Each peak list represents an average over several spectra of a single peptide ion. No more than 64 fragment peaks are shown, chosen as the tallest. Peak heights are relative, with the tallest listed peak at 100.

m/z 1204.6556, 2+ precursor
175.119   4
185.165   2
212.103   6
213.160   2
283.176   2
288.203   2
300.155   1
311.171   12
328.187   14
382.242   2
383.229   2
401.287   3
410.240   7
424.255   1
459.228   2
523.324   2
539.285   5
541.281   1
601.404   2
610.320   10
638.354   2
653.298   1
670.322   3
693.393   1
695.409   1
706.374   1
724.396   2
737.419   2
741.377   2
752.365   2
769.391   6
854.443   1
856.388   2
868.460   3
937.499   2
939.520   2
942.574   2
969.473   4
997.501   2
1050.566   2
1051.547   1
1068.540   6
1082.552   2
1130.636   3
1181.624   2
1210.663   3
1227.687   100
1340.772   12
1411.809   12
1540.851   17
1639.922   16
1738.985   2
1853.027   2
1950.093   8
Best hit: LVDMPNVVEAIPGMNNITVILR, 99%
Molecular formula: C106H182N28O31S2 | Monoisotopic mass: 2407.2967 Da | Explained intensity: 88% | Bond coverage: 16 of 21 | Species: Escherichia coli | Residues whose order the peaks leave open: L1-V2, G13-M14, N15-I17, T18-V19
Matched peaks: y_1 175.119; y_2 288.203; y_3 401.287; y_5 601.404; y_8 942.574; y_10 1130.636; y_11 1227.687; y_12 1340.772; y_13 1411.809; y_14 1540.851; y_15 1639.922; y_16 1738.985; y_17 1853.027; y_18 1950.093; b_2 213.160; b_3 328.187; b_4 459.228; b_6 670.322; b_7 769.391; b_8 868.460; b_9 997.501; b_10 1068.540; b_11 1181.624; y_11-17 1210.663; b_6-17 653.298; b_7-17 752.365; a_2 185.165; int(PN) 212.103; int(VEA) 300.155; int(PNV) 311.171; int(PNVV) 410.240; int(PNVVE) 539.285; int(PNVVEA) 610.320

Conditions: Organism of origin: Escherichia coli. Tandem mass spectra were obtained by HCD.